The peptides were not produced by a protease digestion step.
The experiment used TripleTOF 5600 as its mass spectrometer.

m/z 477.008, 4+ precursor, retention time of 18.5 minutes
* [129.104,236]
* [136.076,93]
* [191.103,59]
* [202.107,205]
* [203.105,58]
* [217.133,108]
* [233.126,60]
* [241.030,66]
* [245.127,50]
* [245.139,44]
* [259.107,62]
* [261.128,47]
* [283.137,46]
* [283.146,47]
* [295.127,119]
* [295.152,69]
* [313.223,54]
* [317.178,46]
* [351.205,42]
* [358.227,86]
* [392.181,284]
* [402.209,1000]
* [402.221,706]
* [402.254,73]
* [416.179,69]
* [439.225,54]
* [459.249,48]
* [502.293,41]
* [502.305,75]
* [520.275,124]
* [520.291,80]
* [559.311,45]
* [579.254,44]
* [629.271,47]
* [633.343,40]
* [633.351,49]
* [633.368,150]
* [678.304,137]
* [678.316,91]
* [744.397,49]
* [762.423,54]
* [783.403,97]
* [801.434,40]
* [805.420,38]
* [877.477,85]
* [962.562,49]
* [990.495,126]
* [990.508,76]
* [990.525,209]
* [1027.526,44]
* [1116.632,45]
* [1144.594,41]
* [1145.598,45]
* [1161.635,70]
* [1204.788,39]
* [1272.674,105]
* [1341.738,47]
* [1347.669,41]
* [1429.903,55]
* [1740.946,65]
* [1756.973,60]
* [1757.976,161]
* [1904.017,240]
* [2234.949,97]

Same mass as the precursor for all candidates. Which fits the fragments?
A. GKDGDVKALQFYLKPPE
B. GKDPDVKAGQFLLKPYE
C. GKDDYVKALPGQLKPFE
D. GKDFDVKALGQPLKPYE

Answer: C
A count of matched b and y ions gives 1 for A, 1 for B, 12 for C and 1 for D.

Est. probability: 99%
Ions assigned: 136.076 Y immonium, 283.137 b3-H2O, 295.127 y2, 313.223 int. KAL, 317.178 y5 2+, 392.181 y3, 416.179 b4, 439.225 b8 2+, 520.275 y4, 633.368 y5, 678.304 b6, 744.397 y6-NH3, 990.525 b9, 1144.594 b11, 1145.598 b11 iso1, 1272.674 b12, 1740.946 b16-NH3, 1757.976 b16